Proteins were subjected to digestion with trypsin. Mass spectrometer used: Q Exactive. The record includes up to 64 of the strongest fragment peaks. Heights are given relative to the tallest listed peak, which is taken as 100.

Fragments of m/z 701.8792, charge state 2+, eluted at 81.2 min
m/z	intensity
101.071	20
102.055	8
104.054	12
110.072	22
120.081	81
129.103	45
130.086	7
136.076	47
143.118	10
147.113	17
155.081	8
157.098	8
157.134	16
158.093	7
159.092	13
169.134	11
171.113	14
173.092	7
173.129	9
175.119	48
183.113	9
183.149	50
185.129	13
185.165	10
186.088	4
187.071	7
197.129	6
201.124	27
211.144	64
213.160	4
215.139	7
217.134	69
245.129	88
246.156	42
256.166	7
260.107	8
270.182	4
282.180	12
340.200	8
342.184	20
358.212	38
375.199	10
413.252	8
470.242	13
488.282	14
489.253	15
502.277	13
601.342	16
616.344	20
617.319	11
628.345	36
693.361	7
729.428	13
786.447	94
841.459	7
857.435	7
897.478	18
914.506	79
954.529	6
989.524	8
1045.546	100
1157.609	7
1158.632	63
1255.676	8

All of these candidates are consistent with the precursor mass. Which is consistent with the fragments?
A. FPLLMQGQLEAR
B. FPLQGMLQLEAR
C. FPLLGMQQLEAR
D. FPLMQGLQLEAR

Which one? D, FPLMQGLQLEAR.

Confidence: near certain, 99%
Interpreted peaks:
| m/z | ion |
|---|---|
| 1045.546 | y9 |
| 786.447 | y7 |
| 245.129 | b2 |
| 120.081 | imm. F |
| 914.506 | y8 |
| 217.134 | a2 |
| 211.144 | internal PL |
| 1158.632 | y10 |
| 183.149 | internal PL-CO |
| 175.119 | y1 |
| 246.156 | y2 |
| 358.212 | b3 |
| 628.345 | y11^2 |
| 616.344 | y5 |
| 342.184 | internal PLM |
| 101.071 | imm. Q |
| 489.253 | b4 |
| 171.113 | internal GL |
| 488.282 | y4 |
| 729.428 | y6 |
| 470.242 | internal PLMQ |
| 104.054 | imm. M |
| 375.199 | y3 |
| 143.118 | internal GL-CO |
| 340.200 | b3-H2O |
| 1255.676 | y11 |
| 102.055 | imm. E |
| 260.107 | internal MQ |
| 693.361 | precursor-NH3^2 |
| 158.093 | y1-NH3 |
| 1157.609 | b10 |
| 186.088 | internal QG |